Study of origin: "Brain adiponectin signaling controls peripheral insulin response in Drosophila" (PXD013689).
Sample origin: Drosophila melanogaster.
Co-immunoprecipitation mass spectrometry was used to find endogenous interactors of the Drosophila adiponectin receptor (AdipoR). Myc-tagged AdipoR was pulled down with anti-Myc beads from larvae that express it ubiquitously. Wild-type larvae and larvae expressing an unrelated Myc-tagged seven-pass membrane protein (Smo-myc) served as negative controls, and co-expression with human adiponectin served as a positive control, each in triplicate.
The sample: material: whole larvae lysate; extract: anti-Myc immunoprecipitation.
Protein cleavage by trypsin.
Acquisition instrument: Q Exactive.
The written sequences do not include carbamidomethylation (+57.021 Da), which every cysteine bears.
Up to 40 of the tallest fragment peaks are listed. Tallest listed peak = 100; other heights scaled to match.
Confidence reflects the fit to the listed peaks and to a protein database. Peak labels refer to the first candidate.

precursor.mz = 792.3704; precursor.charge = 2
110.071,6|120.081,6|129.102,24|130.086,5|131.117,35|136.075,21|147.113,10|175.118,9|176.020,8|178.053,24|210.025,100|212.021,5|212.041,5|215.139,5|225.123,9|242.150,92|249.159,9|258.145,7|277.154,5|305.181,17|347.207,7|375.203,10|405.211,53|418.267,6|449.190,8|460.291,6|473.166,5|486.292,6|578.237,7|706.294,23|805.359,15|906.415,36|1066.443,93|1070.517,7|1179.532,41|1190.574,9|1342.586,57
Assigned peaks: 1066.44: y8; 242.15: b2; 1342.59: y10; 405.21: b3; 1179.53: y9; 906.42: y7; 706.29: y5; 136.08: immonium Y; 805.36: y6; 225.12: b2-NH3; 175.12: y1; 249.16: YL-CO internal; 449.19: y3; 578.24: y4; 277.15: YL internal
Call: LQYLCTVQENCR
Estimated probability: 0.99
Competing matches: none
Modified residues: only the fixed ones
Molecular formula: C65H106N20O22S2
Intensity explained: 61%
Bonds covered: 9 of 11
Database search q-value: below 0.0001
Protein's organism: Drosophila melanogaster
Neutral mass: 1582.726 Da